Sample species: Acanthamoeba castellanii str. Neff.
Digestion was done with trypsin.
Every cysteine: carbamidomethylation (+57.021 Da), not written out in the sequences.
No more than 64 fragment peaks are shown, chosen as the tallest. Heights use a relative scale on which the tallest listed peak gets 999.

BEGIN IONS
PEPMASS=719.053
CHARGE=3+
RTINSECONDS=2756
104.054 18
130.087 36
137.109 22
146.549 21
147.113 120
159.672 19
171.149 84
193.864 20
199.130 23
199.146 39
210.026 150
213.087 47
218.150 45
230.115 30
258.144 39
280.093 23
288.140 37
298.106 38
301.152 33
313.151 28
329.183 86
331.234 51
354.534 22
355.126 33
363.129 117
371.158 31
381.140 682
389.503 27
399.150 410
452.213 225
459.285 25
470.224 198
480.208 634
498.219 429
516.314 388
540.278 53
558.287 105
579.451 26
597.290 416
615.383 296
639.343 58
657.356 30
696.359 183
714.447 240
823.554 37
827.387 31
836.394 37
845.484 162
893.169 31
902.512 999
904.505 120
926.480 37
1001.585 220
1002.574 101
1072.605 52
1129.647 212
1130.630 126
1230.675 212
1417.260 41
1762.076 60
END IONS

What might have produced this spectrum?
[Gln->pyro-Glu]-QGETVVVSAATGAVGMVVGQLAK
Estimated confidence: firm

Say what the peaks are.
902.512 → y9
381.140 → b4-H2O
480.208 → b5-H2O
498.219 → b5
597.290 → b6
399.150 → b4
516.314 → y5
615.383 → y6
714.447 → y7
1001.585 → y10
1230.675 → y13
1129.647 → y12
470.224 → a5
696.359 → b7
845.484 → y8
147.113 → y1
329.183 → internal VSAA
171.149 → internal VV-CO
1072.605 → y11
331.234 → y3
218.150 → y2
258.144 → internal VSA
199.146 → internal VV
298.106 → b3
288.140 → internal VGM
130.087 → y1-NH3
301.152 → internal AATG
371.158 → a4
230.115 → internal SAA
459.285 → y4
280.093 → b3-H2O
104.054 → Imm-M

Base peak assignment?
m/z 902.512 is labelled y9, which refers to the last 9 residues (GMVVGQLAK), charge 1+.

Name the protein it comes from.
Oxidoreductase, zincbinding dehydrogenase superfamily protein (ACA1_315630, L8GYF9), residues 155 to 177.

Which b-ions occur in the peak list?
b3, b4, b5, b6 and b7.